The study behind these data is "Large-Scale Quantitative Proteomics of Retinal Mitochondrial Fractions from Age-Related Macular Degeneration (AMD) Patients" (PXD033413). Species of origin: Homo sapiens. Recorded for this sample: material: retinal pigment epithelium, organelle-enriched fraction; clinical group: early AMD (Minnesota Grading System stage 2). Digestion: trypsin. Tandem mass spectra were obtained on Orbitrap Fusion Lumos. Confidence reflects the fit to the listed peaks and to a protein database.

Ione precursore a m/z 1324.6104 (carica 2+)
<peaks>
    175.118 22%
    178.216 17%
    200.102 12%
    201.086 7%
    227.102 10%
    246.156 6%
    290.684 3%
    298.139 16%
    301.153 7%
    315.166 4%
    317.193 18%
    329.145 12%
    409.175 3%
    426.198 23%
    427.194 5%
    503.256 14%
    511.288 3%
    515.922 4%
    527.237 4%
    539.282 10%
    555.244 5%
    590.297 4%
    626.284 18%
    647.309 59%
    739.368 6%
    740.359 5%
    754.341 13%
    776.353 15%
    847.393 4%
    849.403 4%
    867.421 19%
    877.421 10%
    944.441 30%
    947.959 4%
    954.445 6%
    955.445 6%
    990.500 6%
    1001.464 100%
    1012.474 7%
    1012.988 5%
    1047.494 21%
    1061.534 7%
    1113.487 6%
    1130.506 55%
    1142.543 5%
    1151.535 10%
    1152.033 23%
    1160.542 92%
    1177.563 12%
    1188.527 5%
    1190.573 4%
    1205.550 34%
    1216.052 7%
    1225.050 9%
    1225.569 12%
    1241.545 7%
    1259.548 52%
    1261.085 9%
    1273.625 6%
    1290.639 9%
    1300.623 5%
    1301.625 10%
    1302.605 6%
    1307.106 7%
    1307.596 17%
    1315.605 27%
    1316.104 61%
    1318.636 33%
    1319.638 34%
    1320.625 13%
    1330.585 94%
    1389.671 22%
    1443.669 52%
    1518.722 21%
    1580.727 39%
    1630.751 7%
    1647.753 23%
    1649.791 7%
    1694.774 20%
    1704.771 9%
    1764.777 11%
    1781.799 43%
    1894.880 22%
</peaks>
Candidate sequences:
1. GAAEPEAQLSNHLAEEGPAEGSGEAAR (0.99)
Modified residues: none; Elemental formula: C108H170N34O44; Error: -1.8 ppm; Intensity explained: 86%; Bond coverage: 22 of 26; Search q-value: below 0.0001; Protein: Chloride intracellular channel protein 6 (CLIC6, Q96NY7); Position in protein: 405-431; Measured neutral mass: 2647.206 Da; Residues the ladder does not order: G1-A3, G21-S22, G23-E24
Identified fragments: {"175.118": "y(1)", "200.102": "b(3)", "201.086": "internal AE", "227.102": "internal EP", "246.156": "y(2)", "298.139": "internal AEP", "315.166": "internal LSN", "317.193": "y(3)", "329.145": "b(4)", "426.198": "b(5)", "503.256": "y(5)", "539.282": "internal PEAQL", "555.244": "b(6)", "626.284": "b(7)", "647.309": "y(7)", "754.341": "b(8)", "776.353": "y(8)", "847.393": "y(9)", "849.403": "b(9)-H2O", "867.421": "b(9)", "944.441": "y(10)", "954.445": "b(10)", "955.445": "b(10) isotope", "1001.464": "y(11)", "1047.494": "y(21) 2+", "1113.487": "y(12)-NH3", "1130.506": "y(12)", "1151.535": "y(23)-H2O 2+", "1152.033": "y(23)-NH3 2+", "1160.542": "y(23) 2+", "1177.563": "a(12)", "1188.527": "b(12)-NH3", "1205.550": "b(12)", "1216.052": "y(24)-H2O 2+", "1225.050": "y(24) 2+", "1241.545": "y(13)-H2O", "1259.548": "y(13)", "1290.639": "a(13)", "1300.623": "b(13)-H2O", "1315.605": "p-H2O 2+", "1316.104": "p-NH3 2+", "1318.636": "b(13)", "1319.638": "b(13) isotope", "1330.585": "y(14)", "1389.671": "b(14)", "1443.669": "y(15)", "1518.722": "b(15)", "1580.727": "y(16)", "1647.753": "b(16)", "1694.774": "y(17)", "1704.771": "b(17)", "1764.777": "y(18)-NH3", "1781.799": "y(18)", "1894.880": "y(19)"}